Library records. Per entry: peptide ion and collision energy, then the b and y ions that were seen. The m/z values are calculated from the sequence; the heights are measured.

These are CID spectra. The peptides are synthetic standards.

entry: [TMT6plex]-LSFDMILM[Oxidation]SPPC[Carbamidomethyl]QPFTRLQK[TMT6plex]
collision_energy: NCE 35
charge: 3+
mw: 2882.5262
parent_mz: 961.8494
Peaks
376.276[9] "y1"
559.848[9] "y7^2+"
692.382[55] "b4"
800.945[100] "y11^2+"
823.422[27] "b5"
844.461[45] "y12^2+"
917.979[9] "y13^2+"
936.506[36] "b6"
1031.063[9] "y15^2+"
1049.590[27] "b7"
1096.583[45] "y16^2+"
1118.688[9] "y7"
1196.626[9] "b8"
1271.147[18] "y19^2+"
1283.658[18] "b9"
1600.883[9] "y11"

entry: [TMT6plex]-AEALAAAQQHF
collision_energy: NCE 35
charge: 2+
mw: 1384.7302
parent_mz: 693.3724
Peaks
301.207[4] "b1"
303.145[34] "y2"
315.653[2] "y5^2+"
430.250[9] "b2"
431.204[6] "y3"
478.751[3] "y9^2+"
501.287[12] "b3"
559.262[4] "y4"
610.833[87] "b10^2+"
614.371[26] "b4"
630.299[14] "y5"
685.408[41] "b5"
701.337[6] "y6"
756.445[50] "b6"
772.374[9] "y7"
827.482[46] "b7"
885.458[5] "y8"
955.541[48] "b8"
956.495[23] "y9"
1083.600[100] "b9"
1085.537[5] "y10"

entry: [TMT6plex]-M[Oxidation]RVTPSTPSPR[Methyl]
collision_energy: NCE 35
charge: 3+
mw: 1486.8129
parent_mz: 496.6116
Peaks
189.135[18] "y1"
235.640[31] "y4^2+"
267.157[9] "b2^2+"
286.187[20] "y2"
316.691[8] "b3^2+"
329.680[8] "y6^2+"
367.215[24] "b4^2+"
373.219[9] "y3"
377.206[8] "b1"
378.206[32] "y7^2+"
415.741[12] "b5^2+"
428.730[15] "y8^2+"
459.257[48] "b6^2+"
470.272[100] "y4"
478.264[92] "y9^2+"
509.781[27] "b7^2+"
533.307[5] "b2"
556.315[16] "y10^2+"
558.308[3] "b8^2+"
571.320[36] "y5"
601.824[36] "b9^2+"
632.375[3] "b3"
650.350[12] "b10^2+"
658.352[23] "y6"
733.423[4] "b4"
755.405[66] "y7"
856.452[12] "y8"
955.521[11] "y9"
1018.555[4] "b7"

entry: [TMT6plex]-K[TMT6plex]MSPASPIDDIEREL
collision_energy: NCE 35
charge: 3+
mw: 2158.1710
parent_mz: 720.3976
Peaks
294.218[7] "b1^2+"
330.190[2] "y5^2+"
359.738[7] "b2^2+"
403.254[27] "b3^2+"
417.246[12] "y3"
451.780[2] "b4^2+"
487.299[32] "b5^2+"
501.759[3] "y8^2+"
530.815[60] "b6^2+"
546.288[8] "y4"
550.285[6] "y9^2+"
579.341[4] "b7^2+"
587.428[9] "b1"
593.801[3] "y10^2+"
629.320[9] "y11^2+"
635.883[19] "b8^2+"
659.372[53] "y5"
677.846[13] "y12^2+"
693.397[75] "b9^2+"
750.910[100] "b10^2+"
774.399[38] "y6"
786.882[1] "y14^2+"
805.501[10] "b3"
807.452[11] "b11^2+"
871.974[21] "b12^2+"
889.426[22] "y7"
902.553[2] "b4"
950.024[2] "b13^2+"
973.591[8] "b5"
1002.510[47] "y8"
1014.545[6] "b14^2+"
1060.623[15] "b6"
1099.563[32] "y9"
1157.675[1] "b7"
1186.595[9] "y10"
1257.632[2] "y11"
1354.685[13] "y12"
1441.717[2] "y13"
1572.757[1] "y14"

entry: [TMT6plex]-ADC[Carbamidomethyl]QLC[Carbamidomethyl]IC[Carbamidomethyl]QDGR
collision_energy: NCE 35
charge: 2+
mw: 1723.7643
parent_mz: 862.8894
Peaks
301.207[8] "b1"
347.167[3] "y3"
416.234[58] "b2"
475.226[4] "y4"
575.261[1] "y9^2+"
576.265[9] "b3"
635.257[17] "y5"
704.323[28] "b4"
748.341[14] "y6"
817.408[100] "b5"
908.371[26] "y7"
977.438[37] "b6"
1021.455[16] "y8"
1090.522[36] "b7"
1149.514[8] "y9"
1250.553[12] "b8"
1309.545[68] "y10"
1378.611[9] "b9"
1424.572[18] "y11"
1493.638[87] "b10"
1550.660[7] "b11"

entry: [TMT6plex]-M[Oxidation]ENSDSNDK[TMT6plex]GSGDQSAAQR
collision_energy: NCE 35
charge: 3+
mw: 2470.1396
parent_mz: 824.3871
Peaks
660.342[60] "y6"
667.355[100] "y11^2+"
748.359[10] "b9^2+"
906.410[40] "b13^2+"
983.457[10] "y17^2+"
1138.452[30] "b8"
1149.021[20] "b18^2+"

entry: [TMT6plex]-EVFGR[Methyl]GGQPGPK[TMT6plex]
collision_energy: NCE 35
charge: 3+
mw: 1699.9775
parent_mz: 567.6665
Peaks
188.642[1] "y1^2+"
237.168[10] "y2^2+"
265.679[3] "y3^2+"
314.205[27] "y4^2+"
359.213[18] "b1"
376.276[12] "y1"
416.748[9] "b5^2+"
445.258[7] "b6^2+"
458.281[19] "b2"
473.328[46] "y2"
520.314[4] "y8^2+"
530.350[30] "y3"
537.798[31] "b8^2+"
548.825[22] "y9^2+"
586.325[3] "b9^2+"
605.350[14] "b3"
614.835[7] "b10^2+"
622.359[20] "y10^2+"
627.403[100] "y4"
662.371[14] "b4"
663.362[8] "b11^2+"
671.893[33] "y11^2+"
755.461[3] "y5"
812.483[5] "y6"
832.488[2] "b5"
869.504[11] "y7"
889.509[2] "b6"
946.531[1] "b7"
1074.589[11] "b8"

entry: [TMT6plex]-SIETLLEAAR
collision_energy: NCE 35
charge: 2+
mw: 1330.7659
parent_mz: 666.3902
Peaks
246.156[1] "y2"
317.193[68] "y3"
387.229[8] "y7^2+"
430.286[14] "b2"
446.236[7] "y4"
559.320[56] "y5"
660.377[12] "b4"
672.404[7] "y6"
773.452[99] "y7"
886.545[40] "b6"
902.494[30] "y8"
1015.578[100] "y9"
1086.624[27] "b8"
1157.661[26] "b9"

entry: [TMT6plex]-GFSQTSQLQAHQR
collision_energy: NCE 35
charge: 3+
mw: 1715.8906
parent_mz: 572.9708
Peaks
175.119[5] "y1"
220.622[3] "y3^2+"
256.140[4] "y4^2+"
287.192[3] "b1"
303.178[27] "y2"
320.170[4] "y5^2+"
376.712[15] "y6^2+"
434.260[12] "b2"
440.236[53] "y3"
440.741[10] "y7^2+"
484.257[18] "y8^2+"
511.274[67] "y4"
521.292[16] "b3"
534.781[12] "y9^2+"
598.810[2] "y10^2+"
639.332[100] "y5"
642.326[1] "y11^2+"
649.351[56] "b4"
707.867[31] "b11^2+"
715.860[2] "y12^2+"
750.398[30] "b5"
752.416[52] "y6"
771.897[27] "b12^2+"
837.430[17] "b6"
880.475[19] "y7"
965.489[32] "b7"
967.507[13] "y8"
1068.554[2] "y9"
1078.573[9] "b8"
1206.632[3] "b9"
1277.669[6] "b10"

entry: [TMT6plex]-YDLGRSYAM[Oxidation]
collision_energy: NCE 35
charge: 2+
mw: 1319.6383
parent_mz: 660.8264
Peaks
237.090[3] "y2"
350.658[2] "y6^2+"
393.234[6] "b1"
400.154[2] "y3"
407.200[2] "y7^2+"
417.737[8] "b5^2+"
461.253[5] "b6^2+"
464.713[6] "y8^2+"
487.186[1] "y4"
508.260[100] "b2"
542.785[8] "b7^2+"
578.303[75] "b8^2+"
621.345[6] "b3"
643.287[63] "y5"
678.366[2] "b4"
700.308[4] "y6"
813.392[71] "y7"
834.467[2] "b5"
928.419[7] "y8"
1084.562[2] "b7"
1155.600[3] "b8"

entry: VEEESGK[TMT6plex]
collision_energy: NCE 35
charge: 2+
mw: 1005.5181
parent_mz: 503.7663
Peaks
229.118[39] "b2"
358.161[21] "b3"
376.276[30] "y1"
389.711[23] "y5^2+"
433.297[99] "y2"
454.232[5] "y6^2+"
487.203[49] "b4"
520.329[100] "y3"
574.235[23] "b5"
631.257[12] "b6"
649.372[49] "y4"
778.414[59] "y5"

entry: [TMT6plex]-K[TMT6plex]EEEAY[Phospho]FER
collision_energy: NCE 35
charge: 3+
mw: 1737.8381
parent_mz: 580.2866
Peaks
175.119[13] "y1"
226.119[2] "y3^2+"
294.218[9] "b1^2+"
304.162[2] "y2"
358.739[36] "b2^2+"
423.260[45] "b3^2+"
451.230[4] "y3"
487.782[56] "b4^2+"
523.300[27] "b5^2+"
587.428[2] "b1"
644.815[41] "b6^2+"
694.260[5] "y4"
716.471[2] "b2"
718.349[43] "b7^2+"
765.297[22] "y5"
782.870[100] "b8^2+"
845.513[2] "b3"
894.339[2] "y6"
974.556[1] "b4"
1023.382[4] "y7"
1152.425[1] "y8"

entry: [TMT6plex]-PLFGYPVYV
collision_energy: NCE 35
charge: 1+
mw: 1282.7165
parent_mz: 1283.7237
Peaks
440.307[10] "b2"
587.375[20] "b3"
644.397[34] "b4"
807.460[100] "b5"
904.513[4] "b6"
1003.581[33] "b7"
1166.645[42] "b8"

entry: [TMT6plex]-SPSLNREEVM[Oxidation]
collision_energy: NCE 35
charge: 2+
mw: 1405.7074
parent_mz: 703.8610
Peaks
317.202[38] "b1"
507.283[12] "b7^2+"
571.804[88] "b8^2+"
621.338[100] "b9^2+"
1090.520[50] "y9"